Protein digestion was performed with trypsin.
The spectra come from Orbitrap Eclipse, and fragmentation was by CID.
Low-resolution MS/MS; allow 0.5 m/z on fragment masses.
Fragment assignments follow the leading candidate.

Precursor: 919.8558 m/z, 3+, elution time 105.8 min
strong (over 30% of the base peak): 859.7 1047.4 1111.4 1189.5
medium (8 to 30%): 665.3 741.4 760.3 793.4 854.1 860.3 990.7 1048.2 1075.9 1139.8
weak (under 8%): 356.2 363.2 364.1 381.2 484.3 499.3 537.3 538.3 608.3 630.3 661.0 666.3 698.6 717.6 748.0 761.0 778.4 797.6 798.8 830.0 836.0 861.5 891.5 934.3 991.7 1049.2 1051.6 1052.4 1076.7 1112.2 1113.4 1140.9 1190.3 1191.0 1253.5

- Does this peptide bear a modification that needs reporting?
  Affirmative: a TMTpro tag on the N-terminus, a TMTpro tag on K3 and carbamidomethylation on C11.

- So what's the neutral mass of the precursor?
  Using (m/z − 1.00728) × 3, the mass is 2756.546 Da.

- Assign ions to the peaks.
  1111.4: b15++; 1047.4: b13++; 1189.5: b17++; 1075.9: b14++; 665.3: y7; 990.7: b12++; 854.1: b10++; 1139.8: b16++; 778.4: y8; 608.3: y6; 797.6: b9++; 934.3: b11++; 666.3: y7 13C; 499.3: b3++; 381.2: y3

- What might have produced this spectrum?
  1. [+304.2071]-FLK[+304.2071]PPSSEVLC[+57.0215]ILGAGVQAY (99%)